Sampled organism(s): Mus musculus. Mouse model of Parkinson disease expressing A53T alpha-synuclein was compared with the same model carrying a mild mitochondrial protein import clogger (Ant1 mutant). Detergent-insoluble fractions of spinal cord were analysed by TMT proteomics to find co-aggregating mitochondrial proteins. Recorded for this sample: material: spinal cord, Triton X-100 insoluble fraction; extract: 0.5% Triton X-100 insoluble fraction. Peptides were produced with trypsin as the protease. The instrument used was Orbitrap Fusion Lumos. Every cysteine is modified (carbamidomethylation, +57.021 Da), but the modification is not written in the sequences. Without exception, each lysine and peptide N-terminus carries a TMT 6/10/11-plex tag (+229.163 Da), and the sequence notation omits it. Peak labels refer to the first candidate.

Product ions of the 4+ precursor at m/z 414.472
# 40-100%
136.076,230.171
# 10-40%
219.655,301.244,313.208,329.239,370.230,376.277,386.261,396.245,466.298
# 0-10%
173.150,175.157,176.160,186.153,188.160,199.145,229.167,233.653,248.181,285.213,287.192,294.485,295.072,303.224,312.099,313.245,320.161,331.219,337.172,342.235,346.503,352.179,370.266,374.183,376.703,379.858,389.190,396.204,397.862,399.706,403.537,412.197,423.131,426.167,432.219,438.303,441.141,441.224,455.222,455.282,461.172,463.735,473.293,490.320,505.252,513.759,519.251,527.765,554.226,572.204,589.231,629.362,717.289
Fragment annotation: 376.277 -> y1 +K; 490.320 -> y2 +N; 513.759 -> y6 2+; 329.239 -> b1 +V; 466.298 -> b2 +H; 233.653 -> b2 2+; 629.362 -> b3 +Y; 455.222 -> b5 2+ +LE(+37.95); 519.251 -> b6 2+ +Q; 473.293 -> y2-NH3; 301.244 -> a1; 438.303 -> a2; 572.204 -> internal YLE(+37.95)Q; 136.076 -> Y immonium; 230.171 -> cleaved tag
Peptide: VHYLEQQNK with a calcium ion in place of two protons (+37.947 Da) (unlocalised) (0.90)
From protein: Neurofilament medium polypeptide (Nefm, P08553)
Location: 117-125
Precursor neutral mass: 1653.859 Da